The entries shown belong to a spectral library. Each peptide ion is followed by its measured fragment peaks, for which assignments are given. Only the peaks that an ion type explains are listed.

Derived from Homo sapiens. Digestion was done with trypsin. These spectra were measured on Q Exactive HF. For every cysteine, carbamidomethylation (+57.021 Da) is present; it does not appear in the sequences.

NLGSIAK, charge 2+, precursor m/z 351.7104
129.102, 640 y1-H2O
130.086, 382 y1-NH3
147.113, 609 y1
200.140, 999 a2
201.123, 64 y2-NH3
211.107, 41 b2-NH3
218.150, 569 y2
228.134, 83 b2
240.134, 248 internal LGS-H2O
258.145, 204 internal LGS
268.129, 76 b3-NH3
331.234, 127 y3
418.267, 93 y4
457.278, 56 y5-H2O
475.288, 559 y5
588.375, 95 y6
ID confidence: 0.99

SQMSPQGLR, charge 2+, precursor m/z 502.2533
112.087, 22 imm R-NH3
158.092, 25 y1-NH3
175.119, 170 y1
188.103, 53 a2
191.085, 13 internal MS-CO
198.088, 29 b2-H2O
199.072, 89 b2-NH3
216.098, 673 b2
219.080, 33 internal MS
226.119, 36 internal PQ
283.140, 23 internal PQG
285.672, 75 y5²⁺
288.205, 21 y2
329.189, 18 y6²⁺
330.111, 36 b3-NH3
345.226, 58 y3
347.139, 52 b3
449.733, 43 y8-H2O²⁺
456.259, 20 y4-NH3
473.286, 37 y4
553.311, 67 y5-NH3
570.337, 519 y5
639.361, 25 y6-H2O
640.341, 25 y6-NH3
657.369, 517 y6
770.400, 46 y7-H2O
788.410, 999 y7
899.441, 111 y8-NH3
ID confidence: 0.99

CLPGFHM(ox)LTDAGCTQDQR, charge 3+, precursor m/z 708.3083
110.071, 142 imm H
133.043, 168 a1
175.119, 77 y1
246.127, 999 a2
274.122, 113 b2
303.178, 341 y2
439.209, 75 internal PGFH
586.249, 73 internal PGFHM(ox)
647.312, 107 y5
807.345, 61 y6
864.363, 147 y7
893.404, 194 y16-CH4SO²⁺
925.402, 111 y16²⁺
935.401, 148 y8
1050.430, 101 y9
1151.476, 136 y10
1264.564, 115 y11
1347.595, 110 y12-CH4SO
ID confidence: 0.99

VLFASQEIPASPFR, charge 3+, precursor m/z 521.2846
120.081, 158 imm F
141.103, 87 internal PA-CO
158.092, 30 y1-NH3
159.076, 33 internal AS
169.097, 70 internal PA
175.119, 300 y1
185.165, 369 a2
213.160, 234 b2
216.098, 45 internal SQ
219.114, 42 internal FA
258.109, 39 internal QE
261.161, 30 internal LF
337.685, 213 y6²⁺
345.140, 59 internal SQE
402.216, 82 y3-NH3
419.240, 64 y3
431.266, 34 b4
489.250, 31 y4-NH3
506.274, 111 y4
577.310, 168 y5
628.345, 40 b6-H2O
646.358, 40 b6
657.344, 42 y6-NH3
674.363, 999 y6
787.454, 35 y7
916.491, 31 y8
ID confidence: 0.99

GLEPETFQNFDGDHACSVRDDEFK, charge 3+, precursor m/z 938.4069
110.072, 154 imm H
120.081, 194 imm F
129.102, 231 y1-H2O
130.087, 86 y1-NH3
143.118, 999 a2
147.113, 181 y1
171.113, 603 b2
199.108, 235 internal EP-CO
227.103, 381 internal EP
294.182, 178 y2
300.157, 89 b3
310.143, 96 internal PET-H2O
328.151, 210 internal PET
405.216, 65 y3-H2O
538.252, 79 y4
682.304, 205 y11²⁺
768.333, 204 y13²⁺
809.378, 73 y6
825.852, 73 y14²⁺
826.351, 122 y14²⁺ iso1
838.699, 242 y21³⁺
899.376, 163 y15²⁺
947.875, 96 y16-NH3²⁺
956.399, 325 y16²⁺
1002.926, 83 b18²⁺
1011.429, 103 y17-H2O²⁺
1011.923, 263 y17-NH3²⁺
1020.426, 191 y17²⁺
1093.976, 180 y18²⁺
1135.967, 112 y19-NH3²⁺
1144.495, 391 y19²⁺
1155.512, 133 y9
1209.016, 90 y20²⁺
1209.508, 165 y10-NH3
1226.542, 125 y10
1248.539, 111 y21-H2O²⁺
1249.035, 201 y21-NH3²⁺
1257.548, 481 y21²⁺
1363.610, 247 y11
1535.664, 177 y13
1650.695, 70 y14
ID confidence: 0.99

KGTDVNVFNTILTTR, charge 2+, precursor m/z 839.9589
120.081, 175 imm F
169.098, 95 b2-NH3
175.120, 395 y1
186.124, 164 b2
215.140, 68 internal TI
276.168, 75 y2
287.172, 100 b3
377.217, 131 y3
384.188, 126 b4-H2O
402.200, 298 b4
473.272, 182 y4-NH3
483.261, 94 b5-H2O
490.301, 141 y4
501.268, 202 b5
598.283, 146 b6-NH3
603.388, 96 y5
615.317, 97 b6
704.439, 104 y6
714.386, 155 b7
818.473, 348 y7
830.960, 175 precursor-H2O²⁺
831.457, 338 precursor-NH3²⁺
861.453, 65 b8
965.544, 999 y8
1064.610, 360 y9
1161.624, 81 y10-NH3
1178.656, 857 y10
1189.624, 138 b11
1277.729, 331 y11
1392.756, 182 y12
1493.816, 120 y13
1550.821, 351 y14
ID confidence: 0.99